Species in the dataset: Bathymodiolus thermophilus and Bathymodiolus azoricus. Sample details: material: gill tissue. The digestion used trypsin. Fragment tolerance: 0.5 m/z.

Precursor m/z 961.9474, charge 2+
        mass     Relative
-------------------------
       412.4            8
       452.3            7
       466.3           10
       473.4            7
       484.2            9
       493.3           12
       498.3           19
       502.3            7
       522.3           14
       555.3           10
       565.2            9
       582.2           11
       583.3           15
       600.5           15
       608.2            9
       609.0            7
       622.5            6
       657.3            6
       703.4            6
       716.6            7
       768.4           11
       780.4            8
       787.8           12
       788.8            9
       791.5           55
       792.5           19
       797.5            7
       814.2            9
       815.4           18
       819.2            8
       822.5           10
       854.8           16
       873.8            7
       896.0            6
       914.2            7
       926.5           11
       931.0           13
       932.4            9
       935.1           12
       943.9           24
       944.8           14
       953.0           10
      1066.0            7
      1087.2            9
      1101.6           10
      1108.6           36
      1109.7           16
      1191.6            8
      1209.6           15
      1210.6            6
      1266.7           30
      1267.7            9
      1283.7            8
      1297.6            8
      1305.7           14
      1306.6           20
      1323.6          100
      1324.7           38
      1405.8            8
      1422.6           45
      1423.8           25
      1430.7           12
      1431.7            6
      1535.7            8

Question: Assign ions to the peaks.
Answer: 493.3 (y(5)), 608.2 (y(6)), 822.5 (y(8)), 1108.6 (y(11)), 1209.6 (y(12)), 1266.7 (y(13)), 1323.6 (y(14)), 1422.6 (y(15)), 1535.7 (y(16)), 768.4 (y(16)(2+)), 819.2 (y(17)(2+)), 600.5 (b(6)), 657.3 (b(7)), 815.4 (b(9)), 1101.6 (b(12)), 1430.7 (b(15)), 703.4 (y(7)-18), 1191.6 (y(12)-18), 1305.7 (y(14)-18), 1306.6 (y(14)-17), 484.2 (b(5)-17), 583.3 (b(6)-17), 797.5 (b(9)-18), 1297.6 (b(14)-18), 953.0 (p-18(2+)), 1109.7 (y(11) iso1), 1210.6 (y(12) iso1), 1267.7 (y(13) iso1), 1324.7 (y(14) iso1), 1423.8 (y(15) iso1), 1431.7 (b(15) iso1)

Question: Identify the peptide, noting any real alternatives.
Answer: GNDTLVGGTGNDTLDGGGFR
Assignment confidence: 99%

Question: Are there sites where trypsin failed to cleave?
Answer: None.

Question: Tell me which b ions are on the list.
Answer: b6, b7, b9, b12 and b15.

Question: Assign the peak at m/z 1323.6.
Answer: m/z 1323.6 is identified as y(14), representing the last 14 residues (GGTGNDTLDGGGFR), charge 1+.